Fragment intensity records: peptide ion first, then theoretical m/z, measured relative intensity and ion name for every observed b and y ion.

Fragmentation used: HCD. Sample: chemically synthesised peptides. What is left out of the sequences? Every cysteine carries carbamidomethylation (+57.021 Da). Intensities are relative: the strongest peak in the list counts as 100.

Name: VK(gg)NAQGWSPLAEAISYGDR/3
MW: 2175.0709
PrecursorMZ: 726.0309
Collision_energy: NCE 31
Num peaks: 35
175.119 28 y1
290.146 3 y2
328.180 2 b5²⁺
342.214 7 b2
347.167 19 y3
356.690 2 b6²⁺
391.196 2 y7²⁺
449.730 3 b7²⁺
456.257 5 b3
493.246 8 b8²⁺
510.231 34 y4
527.294 8 b4
541.773 10 b9²⁺
547.777 2 y10²⁺
596.304 56 y11²⁺
597.263 100 y5
633.833 5 b11²⁺
639.820 8 y12²⁺
655.352 17 b5
698.354 7 b12²⁺
710.347 71 y6
712.374 18 b6
732.859 3 y13²⁺
733.873 6 b13²⁺
781.384 67 y7
898.453 16 b7
910.427 65 y8
981.464 80 y9
985.485 34 b8
1094.548 19 y10
1191.600 48 y11
1195.622 4 b10
1266.659 2 b11
1278.632 12 y12
1466.739 2 b13

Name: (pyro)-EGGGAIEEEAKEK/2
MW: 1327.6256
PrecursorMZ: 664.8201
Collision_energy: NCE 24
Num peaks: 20
147.113 14 y1
276.155 16 y2
283.104 28 b4
354.141 100 b5
404.250 9 y3
467.225 44 b6
475.287 17 y4
488.253 19 y8²⁺
523.772 11 y9²⁺
552.283 6 y10²⁺
580.793 12 y11²⁺
596.267 15 b7
604.330 18 y5
725.310 6 b8
733.373 39 y6
854.353 5 b9
862.415 94 y7
925.390 4 b10
975.499 34 y8
1182.527 15 b12

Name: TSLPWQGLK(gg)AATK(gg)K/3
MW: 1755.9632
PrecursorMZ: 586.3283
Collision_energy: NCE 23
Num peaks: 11
189.087 9 b2
302.171 3 b3
437.759 4 y6²⁺
490.298 2 y3
522.812 3 y8²⁺
561.336 3 y4
632.373 5 y5
679.881 4 y10²⁺
728.407 100 y11²⁺
784.949 20 y12²⁺
828.465 4 y13²⁺

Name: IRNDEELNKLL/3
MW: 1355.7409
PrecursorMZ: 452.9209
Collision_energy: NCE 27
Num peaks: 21
132.102 45 y1
245.186 6 y2
250.135 13 b4²⁺
270.192 7 b2
300.708 11 y5²⁺
314.656 17 b5²⁺
373.281 12 y3
379.177 16 b6²⁺
384.235 19 b3
435.719 3 b7²⁺
487.324 52 y4
499.262 54 b4
556.788 6 b9²⁺
600.408 35 y5
613.330 45 b10²⁺
622.336 8 y10²⁺
628.305 83 b5
757.348 100 b6
870.432 13 b7
984.474 21 b8
1112.569 7 b9

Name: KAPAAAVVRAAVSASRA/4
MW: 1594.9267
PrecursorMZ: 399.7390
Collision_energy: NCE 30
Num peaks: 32
200.139 8 b2
202.616 3 y4²⁺
246.132 11 y5²⁺
246.156 2 y2
255.655 2 b6²⁺
288.852 2 b9³⁺
295.666 2 y6²⁺
297.192 3 b3
312.531 2 b10³⁺
333.188 43 y3
368.229 28 b4
369.233 8 b12³⁺
404.225 47 y4
432.774 4 b9²⁺
439.266 36 b5
444.754 9 y9²⁺
466.272 3 y15³⁺
468.293 22 b10²⁺
491.257 97 y5
494.288 100 y10²⁺
503.811 57 b11²⁺
510.303 31 b6
543.823 93 y11²⁺
553.346 17 b12²⁺
579.341 55 y12²⁺
590.326 5 y6
596.862 2 b13²⁺
609.372 3 b7
614.860 8 y13²⁺
650.378 3 y14²⁺
661.363 2 y7
732.400 3 y8

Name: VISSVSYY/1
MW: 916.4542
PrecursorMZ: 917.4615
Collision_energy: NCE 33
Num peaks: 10
182.081 8 y1
213.160 100 b2
300.192 33 b3
345.145 24 y2
387.224 23 b4
432.177 7 y3
486.292 8 b5
531.245 2 y4
573.324 5 b6
736.388 1 b7

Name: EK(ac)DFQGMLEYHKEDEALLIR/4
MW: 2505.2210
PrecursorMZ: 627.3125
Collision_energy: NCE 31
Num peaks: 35
175.119 18 y1
257.689 3 y4²⁺
288.203 16 y2
300.155 12 b2
345.658 7 b5²⁺
374.169 5 b6²⁺
401.287 41 y3
415.182 8 b3
462.917 2 y11³⁺
505.932 2 y12³⁺
514.371 31 y4
543.626 9 y13³⁺
543.811 14 y9²⁺
562.251 8 b4
585.408 23 y5
587.306 2 y14³⁺
606.314 12 y15³⁺
612.341 57 y10²⁺
649.000 2 y16³⁺
693.872 49 y11²⁺
698.023 5 y17³⁺
714.451 21 y6
736.365 8 y18³⁺
747.331 30 b6
758.394 58 y12²⁺
814.936 89 y13²⁺
829.478 19 y7
878.371 7 b7
880.456 18 y14²⁺
908.967 100 y15²⁺
958.520 43 y8
972.996 11 y16²⁺
1086.615 40 y9
1223.674 10 y10
1386.738 3 y11

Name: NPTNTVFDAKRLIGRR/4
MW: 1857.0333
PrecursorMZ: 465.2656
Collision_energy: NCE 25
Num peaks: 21
175.119 7 y1
212.103 21 b2
313.151 4 b3
323.886 45 y8³⁺
362.228 11 y9³⁺
411.251 86 y10³⁺
427.194 3 b4
444.274 58 y11³⁺
477.956 48 y12³⁺
485.325 11 y8²⁺
515.971 64 y13³⁺
528.241 11 b5
542.839 21 y9²⁺
549.653 100 y14³⁺
582.004 69 y15³⁺
616.373 60 y10²⁺
627.310 3 b6
665.907 10 y11²⁺
716.431 5 y12²⁺
773.452 4 y13²⁺
889.405 1 b8

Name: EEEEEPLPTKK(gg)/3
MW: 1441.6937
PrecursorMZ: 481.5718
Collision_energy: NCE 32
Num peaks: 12
259.092 26 b2
261.156 12 y1
294.179 20 y4²⁺
388.135 14 b3
389.251 20 y2
490.298 10 y3
517.178 6 b4
587.351 100 y4
646.220 16 b5
700.435 7 y5
743.273 6 b6
797.488 5 y6

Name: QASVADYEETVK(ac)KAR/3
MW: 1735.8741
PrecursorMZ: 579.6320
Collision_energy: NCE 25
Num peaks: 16
200.103 4 b2
246.156 1 y2
372.740 2 y6²⁺
374.251 2 y3
437.261 2 y7²⁺
501.783 2 y8²⁺
544.357 2 y4
583.314 16 y9²⁺
640.828 33 y10²⁺
643.425 2 y5
676.346 100 y11²⁺
725.880 10 y12²⁺
744.473 3 y6
769.396 37 y13²⁺
804.915 7 y14²⁺
873.515 2 y7

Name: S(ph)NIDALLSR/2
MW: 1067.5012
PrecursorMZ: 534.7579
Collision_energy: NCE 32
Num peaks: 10
175.119 12 y1
262.151 14 y2
282.049 5 b2
375.235 24 y3
394.237 1 y7²⁺
488.319 25 y4
559.356 46 y5
674.383 100 y6
787.467 17 y7
901.510 2 y8

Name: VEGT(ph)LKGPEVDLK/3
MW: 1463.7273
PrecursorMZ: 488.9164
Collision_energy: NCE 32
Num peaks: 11
147.113 62 y1
229.118 38 b2
260.197 98 y2
375.224 12 y3
383.181 10 b7²⁺
443.256 18 y8²⁺
474.292 12 y4
683.337 18 y12²⁺
700.388 12 y6
757.409 100 y7
885.504 28 y8